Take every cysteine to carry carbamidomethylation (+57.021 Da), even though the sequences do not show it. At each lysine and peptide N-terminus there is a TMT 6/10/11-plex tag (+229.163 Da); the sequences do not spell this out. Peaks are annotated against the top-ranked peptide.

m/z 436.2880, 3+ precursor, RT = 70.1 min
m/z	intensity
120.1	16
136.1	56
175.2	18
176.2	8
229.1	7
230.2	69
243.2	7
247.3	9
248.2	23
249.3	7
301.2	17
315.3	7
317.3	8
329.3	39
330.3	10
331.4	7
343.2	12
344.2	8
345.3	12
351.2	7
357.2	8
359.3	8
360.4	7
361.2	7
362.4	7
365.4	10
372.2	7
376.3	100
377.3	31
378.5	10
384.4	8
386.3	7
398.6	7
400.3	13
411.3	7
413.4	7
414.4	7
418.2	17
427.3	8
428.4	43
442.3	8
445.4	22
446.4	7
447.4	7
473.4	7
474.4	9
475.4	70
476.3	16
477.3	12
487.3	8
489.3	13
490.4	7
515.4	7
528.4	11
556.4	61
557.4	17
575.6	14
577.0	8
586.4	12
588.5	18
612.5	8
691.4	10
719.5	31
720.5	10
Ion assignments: 376.3 (y1+) | 475.4 (y2+) | 588.5 (y3+) | 329.3 (b1+) | 428.4 (b2+) | 556.4 (b3+) | 719.5 (b4+) | 359.3 (y1-NH3+) | 301.2 (a1+) | 400.3 (a2+) | 528.4 (a3+) | 136.1 (imm Y) | 377.3 (y1+ isotope) | 476.3 (y2+ isotope) | 557.4 (b3+ isotope) | 720.5 (b4+ isotope)
Assignment: VVQYLVK
Estimated probability: 0.95
Other candidates: none close
PTMs: only the fixed ones | Monoisotopic mass: 1305.8426 Da | Share of listed intensity explained: 51% | Cleavages seen: 6 of 6 | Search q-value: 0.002 | Source protein: Ankyrin repeat and KH domain-containing protein 1 (ANKHD1, Q8IWZ3) | Protein positions: 1373-1379 | Organism: Homo sapiens | Observed mass: 1305.842 Da | Order taken from the database: none

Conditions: Sample from Homo sapiens. Digestion: trypsin. Which instrument and fragmentation? Orbitrap Fusion and HCD. Fragment m/z values are accurate only to about 0.5.